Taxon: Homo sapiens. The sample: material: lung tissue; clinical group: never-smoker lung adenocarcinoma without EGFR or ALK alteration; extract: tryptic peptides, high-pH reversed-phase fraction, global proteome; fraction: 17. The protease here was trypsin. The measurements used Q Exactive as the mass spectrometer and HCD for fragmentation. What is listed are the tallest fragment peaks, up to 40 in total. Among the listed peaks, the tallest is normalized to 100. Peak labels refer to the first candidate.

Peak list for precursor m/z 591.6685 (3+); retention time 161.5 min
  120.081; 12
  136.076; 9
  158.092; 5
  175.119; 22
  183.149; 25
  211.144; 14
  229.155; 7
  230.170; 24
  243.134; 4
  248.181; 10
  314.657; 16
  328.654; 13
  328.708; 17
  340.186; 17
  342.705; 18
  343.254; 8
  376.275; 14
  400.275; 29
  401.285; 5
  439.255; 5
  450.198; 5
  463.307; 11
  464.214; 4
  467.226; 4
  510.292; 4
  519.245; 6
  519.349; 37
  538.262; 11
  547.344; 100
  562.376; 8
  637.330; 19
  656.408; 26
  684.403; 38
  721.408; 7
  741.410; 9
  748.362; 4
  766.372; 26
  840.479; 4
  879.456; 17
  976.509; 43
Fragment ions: 120.081 is imm(F); 136.076 is imm(Y); 158.092 is y1-NH3; 175.119 is y1; 183.149 is int. LP-CO; 211.144 is int. LP; 230.170 is cleaved tag; 243.134 is int. LE; 340.186 is int. PLE; 342.705 is b4^2; 343.254 is b1; 400.275 is b2; 439.255 is int. PLEV; 450.198 is y3-NH3; 467.226 is y3; 510.292 is int. PLEVA; 519.349 is a3; 538.262 is y4; 547.344 is b3; 637.330 is y5; 656.408 is a4; 684.403 is b4; 748.362 is y6-H2O; 766.372 is y6; 879.456 is y7; 976.509 is y8
Candidates: {"(+229.16)-LGFHLPLEVAYQ(+0.98)R": "98%"}
Molecular formula: C81[13C]4H130N19[15N]O21; Monoisotopic mass: 1771.9824 Da; Precursor error: +0.7 ppm; Explained intensity: 80%; Bonds covered: 11 of 12; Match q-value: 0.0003; Protein: Plectin (PLEC, Q15149); Neutral mass: 1771.984 Da